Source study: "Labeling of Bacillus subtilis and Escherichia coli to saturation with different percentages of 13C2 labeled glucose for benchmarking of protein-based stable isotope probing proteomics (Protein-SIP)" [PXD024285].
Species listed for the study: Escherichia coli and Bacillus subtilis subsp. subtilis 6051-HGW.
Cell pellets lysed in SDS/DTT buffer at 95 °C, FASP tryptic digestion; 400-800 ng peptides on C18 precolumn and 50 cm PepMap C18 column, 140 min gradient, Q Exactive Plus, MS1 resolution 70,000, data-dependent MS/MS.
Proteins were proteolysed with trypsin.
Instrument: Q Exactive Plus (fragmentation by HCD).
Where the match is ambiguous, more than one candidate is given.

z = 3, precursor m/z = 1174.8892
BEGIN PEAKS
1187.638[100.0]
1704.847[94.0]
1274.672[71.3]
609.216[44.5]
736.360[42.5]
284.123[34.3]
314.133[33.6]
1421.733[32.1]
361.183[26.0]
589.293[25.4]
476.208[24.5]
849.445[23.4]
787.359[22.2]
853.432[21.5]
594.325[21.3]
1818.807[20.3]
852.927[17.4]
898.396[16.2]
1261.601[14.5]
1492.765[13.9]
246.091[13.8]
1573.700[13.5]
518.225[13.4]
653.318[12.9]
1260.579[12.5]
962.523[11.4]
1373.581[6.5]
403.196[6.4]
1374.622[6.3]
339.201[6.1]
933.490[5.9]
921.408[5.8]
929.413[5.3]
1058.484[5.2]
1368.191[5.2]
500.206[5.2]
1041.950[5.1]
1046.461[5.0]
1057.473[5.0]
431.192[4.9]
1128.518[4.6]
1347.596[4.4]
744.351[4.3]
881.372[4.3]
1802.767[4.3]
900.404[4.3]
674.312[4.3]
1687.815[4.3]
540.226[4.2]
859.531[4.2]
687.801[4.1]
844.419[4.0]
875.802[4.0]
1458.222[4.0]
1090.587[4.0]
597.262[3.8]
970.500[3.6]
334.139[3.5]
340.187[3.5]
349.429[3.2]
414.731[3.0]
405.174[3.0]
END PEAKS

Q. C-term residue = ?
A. R, arginine.

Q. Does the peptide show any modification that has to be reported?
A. No, none.

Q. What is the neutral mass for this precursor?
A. The calculation (m/z − 1.00728) × 3 returns 3521.646 Da.

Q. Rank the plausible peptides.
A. {"NMPESPEIFEQAMSNLPDAFSPQLLFLDADR": "very strong"}

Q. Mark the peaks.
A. 246.091 [b2]; 284.123 [int(PDA)]; 314.133 [int(PES)]; 334.139 [int(DAF)]; 339.201 [int(PQL)]; 340.187 [int(PEI)]; 361.183 [y3]; 403.196 [int(AFSP)]; 405.174 [int(FEQ)]; 431.192 [int(PDAF)]; 476.208 [y4]; 518.225 [int(PDAFS)]; 540.226 [int(PESPE)]; 589.293 [y5]; 594.325 [y10++]; 736.360 [y6]; 744.351 [int(PEIFEQ)]; 844.419 [y15-NH3++]; 849.445 [y7]; 852.927 [y15++]; 853.432 [y15++ 13C]; 881.372 [b8-NH3]; 898.396 [b8]; 962.523 [y8]; 1090.587 [y9]; 1187.638 [y10]; 1274.672 [y11]; 1421.733 [y12]; 1492.765 [y13]; 1687.815 [y15-NH3]; 1704.847 [y15]; 1818.807 [b16]

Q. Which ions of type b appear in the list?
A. b2, b8 and b16.